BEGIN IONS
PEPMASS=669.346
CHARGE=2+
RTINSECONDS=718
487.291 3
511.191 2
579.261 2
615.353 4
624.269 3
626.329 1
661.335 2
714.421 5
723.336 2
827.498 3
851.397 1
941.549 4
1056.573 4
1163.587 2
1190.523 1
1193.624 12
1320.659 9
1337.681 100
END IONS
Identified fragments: y5 487.291 | y6 615.353 | y7 714.421 | y8 827.498 | y9 941.549 | y10 1056.573 | y11 1193.624 | b5 511.191 | b6 624.269 | b7 723.336 | b8 851.397 | b12 1163.587 | precursor 1337.681
Proposed peptides:
#1 SGHDNLVQGGVVR [99%]
Modifications: none; Elemental formula: C55H92N20O19; Monoisotopic mass: 1336.6848 Da; Cleavages seen: 8 of 12; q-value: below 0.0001; From protein: assimilatory sulfite reductase (NADPH) (PDIGIT_LOCUS4654, A0A9W4XK99); Residues: 444-456; Observed mass: 1336.677 Da; Stretches of unproven order: S1-G2, G9-V12

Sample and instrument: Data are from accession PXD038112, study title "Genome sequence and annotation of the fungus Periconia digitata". The biological source of the sample is Periconia digitata. Experimental condition: strain: Y3 (CNCM I-4278); material: mycelium. Proteolysis was carried out with trypsin. What were the spectra measured on? timsTOF Pro.